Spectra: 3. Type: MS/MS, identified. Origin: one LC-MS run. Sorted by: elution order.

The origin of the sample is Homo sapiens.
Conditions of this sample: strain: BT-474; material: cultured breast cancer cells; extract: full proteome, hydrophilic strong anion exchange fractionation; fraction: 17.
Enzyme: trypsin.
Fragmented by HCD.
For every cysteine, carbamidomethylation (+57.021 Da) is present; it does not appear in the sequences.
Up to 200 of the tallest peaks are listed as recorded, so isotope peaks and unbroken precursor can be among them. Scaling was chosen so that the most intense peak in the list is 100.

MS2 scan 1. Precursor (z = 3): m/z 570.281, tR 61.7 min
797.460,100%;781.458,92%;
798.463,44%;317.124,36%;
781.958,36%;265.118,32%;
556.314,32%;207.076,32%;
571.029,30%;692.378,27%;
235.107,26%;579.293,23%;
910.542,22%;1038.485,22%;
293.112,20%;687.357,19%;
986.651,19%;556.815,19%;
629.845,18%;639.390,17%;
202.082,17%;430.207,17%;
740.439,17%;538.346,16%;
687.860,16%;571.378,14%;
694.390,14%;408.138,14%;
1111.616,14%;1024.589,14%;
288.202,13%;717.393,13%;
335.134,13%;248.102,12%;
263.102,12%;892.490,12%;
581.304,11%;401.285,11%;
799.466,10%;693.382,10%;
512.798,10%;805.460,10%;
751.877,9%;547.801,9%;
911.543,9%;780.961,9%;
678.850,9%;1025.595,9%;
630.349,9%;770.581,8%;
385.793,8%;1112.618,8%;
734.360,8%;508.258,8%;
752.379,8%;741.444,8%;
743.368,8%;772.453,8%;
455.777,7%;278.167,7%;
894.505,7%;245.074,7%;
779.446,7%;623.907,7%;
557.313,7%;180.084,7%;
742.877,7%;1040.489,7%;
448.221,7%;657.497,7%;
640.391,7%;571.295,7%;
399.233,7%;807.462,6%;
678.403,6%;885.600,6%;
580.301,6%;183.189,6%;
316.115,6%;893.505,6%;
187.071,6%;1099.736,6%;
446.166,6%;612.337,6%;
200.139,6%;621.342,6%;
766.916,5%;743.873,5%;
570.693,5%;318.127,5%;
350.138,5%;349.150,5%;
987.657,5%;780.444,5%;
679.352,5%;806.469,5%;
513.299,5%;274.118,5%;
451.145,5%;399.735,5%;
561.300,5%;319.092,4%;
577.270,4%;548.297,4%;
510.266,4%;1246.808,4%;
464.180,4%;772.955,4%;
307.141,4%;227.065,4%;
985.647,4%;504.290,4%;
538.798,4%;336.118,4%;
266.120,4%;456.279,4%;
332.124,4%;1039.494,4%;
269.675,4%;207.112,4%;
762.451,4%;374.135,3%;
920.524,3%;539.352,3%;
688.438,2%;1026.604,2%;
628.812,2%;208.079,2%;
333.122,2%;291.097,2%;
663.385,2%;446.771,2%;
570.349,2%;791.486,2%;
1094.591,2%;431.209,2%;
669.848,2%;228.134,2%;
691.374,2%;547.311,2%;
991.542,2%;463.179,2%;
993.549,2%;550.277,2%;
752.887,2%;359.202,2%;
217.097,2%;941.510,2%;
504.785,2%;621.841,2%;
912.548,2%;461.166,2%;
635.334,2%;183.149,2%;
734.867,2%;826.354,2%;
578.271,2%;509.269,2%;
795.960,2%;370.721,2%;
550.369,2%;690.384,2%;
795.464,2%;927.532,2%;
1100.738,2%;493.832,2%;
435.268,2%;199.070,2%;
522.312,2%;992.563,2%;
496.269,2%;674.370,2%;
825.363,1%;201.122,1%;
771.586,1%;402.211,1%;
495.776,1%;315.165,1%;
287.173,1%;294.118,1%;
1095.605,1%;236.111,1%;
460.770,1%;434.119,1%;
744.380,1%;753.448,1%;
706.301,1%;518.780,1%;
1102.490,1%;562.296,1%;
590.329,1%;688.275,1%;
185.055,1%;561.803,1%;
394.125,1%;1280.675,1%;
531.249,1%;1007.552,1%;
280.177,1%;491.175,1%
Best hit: (carb)-YEDFSNLGTTHLLR
Match probability: 99%
Alternatives: none
Assigned peaks:
b1 207.076
b1 isotope 208.079
y4^2 269.675
y2 288.202
SNL internal 315.165
b2 336.118
FSN internal 349.150
y6^2 370.721
y7^2 399.233
y7^2 isotope 399.735
y3 401.285
y8-H2O^2 446.771
b3 451.145
y8^2 455.777
y8^2 isotope 456.279
y9-NH3^2 504.290
y9^2 512.798
y9^2 isotope 513.299
y4 538.346
y4 isotope 539.352
y10-H2O^2 547.311
y10-NH3^2 547.801
y10^2 556.314
y10^2 isotope 556.815
y10^2 2nd isotope 557.313
y11-NH3^2 621.342
y11-NH3^2 isotope 621.841
y11^2 629.845
y11^2 isotope 630.349
y5 639.390
y5 isotope 640.391
y12-NH3^2 678.850
y12-NH3^2 isotope 679.352
y12^2 687.357
y12^2 isotope 687.860
y6 740.439
y6 isotope 741.444
y13-H2O^2 742.877
y13-NH3^2 743.368
y13-NH3^2 isotope 743.873
y13-NH3^2 2nd isotope 744.380
y13^2 751.877
y13^2 isotope 752.379
y13^2 2nd isotope 752.887
y7-H2O 779.446
y7-H2O isotope 780.444
y7 797.460
y7 isotope 798.463
y7 2nd isotope 799.466
y8 910.542
y8 isotope 911.543
y8 2nd isotope 912.548
y9-NH3 1007.552
y9 1024.589
y9 isotope 1025.595
y9 2nd isotope 1026.604
y10-NH3 1094.591
y10 1111.616
y10 isotope 1112.618

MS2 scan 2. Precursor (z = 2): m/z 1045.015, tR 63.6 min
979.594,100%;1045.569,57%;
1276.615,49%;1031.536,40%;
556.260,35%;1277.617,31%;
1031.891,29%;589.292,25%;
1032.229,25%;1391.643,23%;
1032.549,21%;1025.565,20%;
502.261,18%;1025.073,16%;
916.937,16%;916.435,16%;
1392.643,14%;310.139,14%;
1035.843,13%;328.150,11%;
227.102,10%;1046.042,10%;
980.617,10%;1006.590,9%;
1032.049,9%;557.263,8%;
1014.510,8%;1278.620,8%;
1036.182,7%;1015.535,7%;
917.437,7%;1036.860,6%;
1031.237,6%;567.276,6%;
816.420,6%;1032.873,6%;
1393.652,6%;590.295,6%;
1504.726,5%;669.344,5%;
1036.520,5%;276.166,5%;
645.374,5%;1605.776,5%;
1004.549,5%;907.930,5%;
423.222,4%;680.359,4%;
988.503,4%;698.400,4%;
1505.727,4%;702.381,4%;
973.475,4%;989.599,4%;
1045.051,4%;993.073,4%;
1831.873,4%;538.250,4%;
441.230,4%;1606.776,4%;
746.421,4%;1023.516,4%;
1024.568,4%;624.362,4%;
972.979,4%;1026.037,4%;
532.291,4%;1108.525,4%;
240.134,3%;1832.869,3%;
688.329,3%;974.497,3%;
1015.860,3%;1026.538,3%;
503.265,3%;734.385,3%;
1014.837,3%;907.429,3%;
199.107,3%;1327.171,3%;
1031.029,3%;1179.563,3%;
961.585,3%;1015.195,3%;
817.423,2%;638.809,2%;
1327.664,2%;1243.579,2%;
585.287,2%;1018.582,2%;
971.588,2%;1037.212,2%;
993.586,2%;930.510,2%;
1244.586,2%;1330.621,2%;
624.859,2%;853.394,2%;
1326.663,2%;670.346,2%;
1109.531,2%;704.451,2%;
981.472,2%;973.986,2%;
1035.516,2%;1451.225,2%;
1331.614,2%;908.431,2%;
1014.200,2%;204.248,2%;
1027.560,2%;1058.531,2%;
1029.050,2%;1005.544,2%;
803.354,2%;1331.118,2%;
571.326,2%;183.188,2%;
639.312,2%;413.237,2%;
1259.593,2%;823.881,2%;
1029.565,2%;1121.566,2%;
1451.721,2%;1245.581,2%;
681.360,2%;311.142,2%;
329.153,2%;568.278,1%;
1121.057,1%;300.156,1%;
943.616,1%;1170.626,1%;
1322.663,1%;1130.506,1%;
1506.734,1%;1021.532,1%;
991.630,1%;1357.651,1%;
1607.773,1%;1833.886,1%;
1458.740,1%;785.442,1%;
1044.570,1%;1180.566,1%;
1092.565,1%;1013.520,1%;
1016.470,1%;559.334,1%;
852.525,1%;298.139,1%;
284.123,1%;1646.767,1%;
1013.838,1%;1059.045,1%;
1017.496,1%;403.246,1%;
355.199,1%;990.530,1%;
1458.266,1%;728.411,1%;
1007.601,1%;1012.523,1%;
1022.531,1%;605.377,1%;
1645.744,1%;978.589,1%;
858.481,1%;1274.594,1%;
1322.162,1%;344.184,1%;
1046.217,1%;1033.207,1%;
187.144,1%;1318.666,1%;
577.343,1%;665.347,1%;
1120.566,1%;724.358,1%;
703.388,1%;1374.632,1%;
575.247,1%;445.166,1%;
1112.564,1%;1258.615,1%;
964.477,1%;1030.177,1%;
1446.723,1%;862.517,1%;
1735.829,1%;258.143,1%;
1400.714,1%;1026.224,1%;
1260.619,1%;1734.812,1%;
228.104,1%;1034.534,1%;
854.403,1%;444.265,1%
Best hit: (carb)-TLPETLDPAEYNISPETR
Match probability: 90%
Alternatives: none
Assigned peaks:
b2-H2O 240.134
b2 258.143
y2 276.166
DPA internal 284.123
PAE internal 298.139
PET-H2O internal 310.139
PET-H2O internal isotope 311.142
PET internal 328.150
PET internal isotope 329.153
ETL internal 344.184
b3 355.199
LPET internal 441.230
y4 502.261
y4 isotope 503.265
PETLD internal 556.260
PETLD internal isotope 557.263
b5-H2O 567.276
b5-H2O isotope 568.278
PAEYN internal 575.247
b5 585.287
y5 589.292
y5 isotope 590.295
y11^2 638.809
y11^2 isotope 639.312
b6-H2O 680.359
b6-H2O isotope 681.360
PAEYNI internal 688.329
y6 702.381
y6 isotope 703.388
y7 816.420
y7 isotope 817.423
y16-H2O^2 907.429
y16-NH3^2 907.930
y16-NH3^2 isotope 908.431
y16^2 916.435
y16^2 isotope 916.937
y16^2 2nd isotope 917.437
y17^2 972.979
y17^2 isotope 973.475
y9 1108.525
y9 isotope 1109.531
y10 1179.563
y10 isotope 1180.566
y11-H2O 1258.615
y11-NH3 1259.593
y11 1276.615
y11 isotope 1277.617
y11 2nd isotope 1278.620
y12 1391.643
y12 isotope 1392.643
y12 2nd isotope 1393.652
y13 1504.726
y13 isotope 1505.727
y13 2nd isotope 1506.734
y14 1605.776
y14 isotope 1606.776
y14 2nd isotope 1607.773
y15 1734.812
y15 isotope 1735.829
y16 1831.873
y16 isotope 1832.869
y16 2nd isotope 1833.886

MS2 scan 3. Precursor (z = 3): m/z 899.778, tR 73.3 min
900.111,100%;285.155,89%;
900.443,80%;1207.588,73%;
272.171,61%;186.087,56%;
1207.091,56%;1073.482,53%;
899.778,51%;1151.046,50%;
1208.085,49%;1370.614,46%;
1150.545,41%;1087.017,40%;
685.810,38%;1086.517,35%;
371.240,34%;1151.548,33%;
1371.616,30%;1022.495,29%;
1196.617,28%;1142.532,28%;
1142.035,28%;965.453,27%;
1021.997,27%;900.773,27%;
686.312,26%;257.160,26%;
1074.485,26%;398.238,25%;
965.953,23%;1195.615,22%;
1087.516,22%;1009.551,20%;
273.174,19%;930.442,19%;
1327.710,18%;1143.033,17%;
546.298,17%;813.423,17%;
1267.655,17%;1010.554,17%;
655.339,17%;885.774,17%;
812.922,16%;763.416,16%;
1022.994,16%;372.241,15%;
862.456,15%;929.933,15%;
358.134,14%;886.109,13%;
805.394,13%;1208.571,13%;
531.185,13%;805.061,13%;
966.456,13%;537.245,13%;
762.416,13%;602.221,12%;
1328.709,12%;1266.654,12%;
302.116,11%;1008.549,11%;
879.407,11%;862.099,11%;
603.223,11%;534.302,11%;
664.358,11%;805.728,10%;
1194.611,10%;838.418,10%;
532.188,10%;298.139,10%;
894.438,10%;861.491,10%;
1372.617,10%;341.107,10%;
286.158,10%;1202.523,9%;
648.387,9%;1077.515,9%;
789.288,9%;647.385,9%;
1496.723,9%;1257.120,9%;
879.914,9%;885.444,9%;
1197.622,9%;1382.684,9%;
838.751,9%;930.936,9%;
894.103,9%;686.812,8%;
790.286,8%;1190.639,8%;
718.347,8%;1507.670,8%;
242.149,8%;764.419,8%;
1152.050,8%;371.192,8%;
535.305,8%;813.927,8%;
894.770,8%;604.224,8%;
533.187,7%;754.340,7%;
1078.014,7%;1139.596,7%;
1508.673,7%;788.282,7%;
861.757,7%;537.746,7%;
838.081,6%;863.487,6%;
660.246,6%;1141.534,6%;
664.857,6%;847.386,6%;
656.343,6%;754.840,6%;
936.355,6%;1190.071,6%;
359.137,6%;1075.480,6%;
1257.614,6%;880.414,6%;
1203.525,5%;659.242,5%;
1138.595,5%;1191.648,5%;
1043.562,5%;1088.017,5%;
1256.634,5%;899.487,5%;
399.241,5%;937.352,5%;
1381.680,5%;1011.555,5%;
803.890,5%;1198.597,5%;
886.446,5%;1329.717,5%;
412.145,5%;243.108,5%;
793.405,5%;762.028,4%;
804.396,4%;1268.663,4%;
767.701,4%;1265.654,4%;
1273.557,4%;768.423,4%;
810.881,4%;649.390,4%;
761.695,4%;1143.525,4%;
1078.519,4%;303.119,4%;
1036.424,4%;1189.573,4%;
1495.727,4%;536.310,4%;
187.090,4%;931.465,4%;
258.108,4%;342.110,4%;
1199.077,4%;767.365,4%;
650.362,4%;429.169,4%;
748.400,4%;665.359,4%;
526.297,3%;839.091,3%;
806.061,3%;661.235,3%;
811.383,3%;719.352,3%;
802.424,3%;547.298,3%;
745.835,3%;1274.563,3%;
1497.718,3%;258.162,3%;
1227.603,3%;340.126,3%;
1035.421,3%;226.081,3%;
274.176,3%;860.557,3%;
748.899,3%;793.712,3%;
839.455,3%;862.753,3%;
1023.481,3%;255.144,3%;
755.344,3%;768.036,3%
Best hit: (carb)-AAVLQELATHLHPAEPEEGDSNVAR
Match probability: 99%
Alternatives: none
Assigned peaks:
b2 186.087
b2 isotope 187.090
LQ internal 242.149
a3 257.160
QE internal 258.108
a3 isotope 258.162
b3 285.155
b3 isotope 286.158
PAE internal 298.139
LQE internal 371.192
b4 398.238
b4 isotope 399.241
b5 526.297
y10^2 537.245
y10^2 isotope 537.746
y5 546.298
y5 isotope 547.298
b6 655.339
b6 isotope 656.343
b12^2 664.358
b12^2 isotope 664.857
b12^2 2nd isotope 665.359
y13^2 685.810
y13^2 isotope 686.312
y13^2 2nd isotope 686.812
y7 718.347
y7 isotope 719.352
b14^2 748.400
b14^2 isotope 748.899
y14^2 754.340
y14^2 isotope 754.840
y14^2 2nd isotope 755.344
b7 768.423
y22^3 805.061
y22^3 isotope 805.394
y22^3 2nd isotope 805.728
y22^3 3rd isotope 806.061
y15^2 810.881
y15^2 isotope 811.383
b15^2 812.922
b15^2 isotope 813.423
b15^2 2nd isotope 813.927
y23^3 838.081
y23^3 isotope 838.418
y23^3 2nd isotope 838.751
y23^3 3rd isotope 839.091
b8 839.455
y8 847.386
y24^3 861.757
y24^3 isotope 862.099
y16^2 879.407
y16^2 isotope 879.914
y16^2 2nd isotope 880.414
precursor-NH3^3 894.103
precursor-NH3^3 isotope 894.438
precursor-NH3^3 2nd isotope 894.770
precursor^3 899.778
precursor^3 isotope 900.111
precursor^3 2nd isotope 900.443
precursor^3 3rd isotope 900.773
y17^2 929.933
y17^2 isotope 930.442
y17^2 2nd isotope 930.936
y18^2 965.453
y18^2 isotope 965.953
y18^2 2nd isotope 966.456
y19^2 1021.997
y19^2 isotope 1022.495
y19^2 2nd isotope 1022.994
y10 1073.482
y10 isotope 1074.485
y10 2nd isotope 1075.480
y20-H2O^2 1077.515
y20-H2O^2 isotope 1078.014
y20-H2O^2 2nd isotope 1078.519
y20^2 1086.517
y20^2 isotope 1087.017
y20^2 2nd isotope 1087.516
y20^2 3rd isotope 1088.017
y21-H2O^2 1141.534
y21-NH3^2 1142.035
y21-NH3^2 isotope 1142.532
y21-NH3^2 2nd isotope 1143.033
y21^2 1150.545
y21^2 isotope 1151.046
y21^2 2nd isotope 1151.548
y21^2 3rd isotope 1152.050
b11 1190.639
b11 isotope 1191.648
y11 1202.523
y11 isotope 1203.525
y22^2 1207.091
y22^2 isotope 1207.588
y22^2 2nd isotope 1208.085
y12 1273.557
y12 isotope 1274.563
b12 1327.710
b12 isotope 1328.709
b12 2nd isotope 1329.717
y13 1370.614
y13 isotope 1371.616
y13 2nd isotope 1372.617
y14 1507.670
y14 isotope 1508.673